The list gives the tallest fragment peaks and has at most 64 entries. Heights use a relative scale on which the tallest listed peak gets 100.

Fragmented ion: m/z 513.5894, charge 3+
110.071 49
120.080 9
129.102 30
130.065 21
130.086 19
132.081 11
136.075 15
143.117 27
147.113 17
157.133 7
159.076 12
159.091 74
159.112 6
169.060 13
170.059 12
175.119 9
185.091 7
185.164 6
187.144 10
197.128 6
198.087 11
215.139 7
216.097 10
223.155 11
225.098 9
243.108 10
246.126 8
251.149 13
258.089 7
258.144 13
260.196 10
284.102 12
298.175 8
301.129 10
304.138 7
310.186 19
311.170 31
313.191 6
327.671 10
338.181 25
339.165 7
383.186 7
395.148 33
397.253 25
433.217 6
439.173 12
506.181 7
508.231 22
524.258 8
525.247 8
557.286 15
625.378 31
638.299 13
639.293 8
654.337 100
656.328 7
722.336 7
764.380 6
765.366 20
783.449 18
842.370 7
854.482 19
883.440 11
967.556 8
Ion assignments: 147.113 -> y1+, 260.196 -> y2+, 397.253 -> y3+, 557.286 -> y4+, 654.337 -> y5+, 327.671 -> y5++, 883.440 -> y7+, 243.108 -> b3+, 129.102 -> y1-H2O+, 130.086 -> y1-NH3+, 765.366 -> y6-NH3+, 383.186 -> y6-NH3++, 433.217 -> y7-H2O++, 169.060 -> b2-NH3+, 225.098 -> b3-H2O+, 338.181 -> b4-H2O+, 339.165 -> b4-NH3+, 524.258 -> b5-H2O+, 525.247 -> b5-NH3+, 638.299 -> b6-H2O+, 639.293 -> b6-NH3+, 198.087 -> NT-H2O internal, 216.097 -> NT internal, 223.155 -> HI-CO internal, 251.149 -> HI internal, 258.089 -> PC(+57.02) internal, 301.129 -> WN internal, 395.148 -> PC(+57.02)H internal, 508.231 -> PC(+57.02)HI internal, 110.071 -> immonium H, 159.091 -> immonium W
Candidates: {"QGGIWNTQPC(+57.02)HIK": "99%"}
Modifications: carbamidomethylation on C10
Formula: C67H103N21O19S
Theoretical neutral mass: 1537.7460 Da
Mass error: +0.3 ppm
Intensity explained: 61%
Backbone bonds with an ion: 7 of 12
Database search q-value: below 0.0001
From protein: LMAN2 (MEDL_34638, A0A8S3SWR3)
Neutral mass: 1537.746 Da
Order not fixed by the main ion series: Q1-G3, I4-N6, T7-Q8

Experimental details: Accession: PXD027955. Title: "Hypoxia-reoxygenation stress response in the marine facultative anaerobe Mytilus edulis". Sample source (organism): Mytilus edulis. Protein cleavage by trypsin. MS/MS acquired on Q Exactive.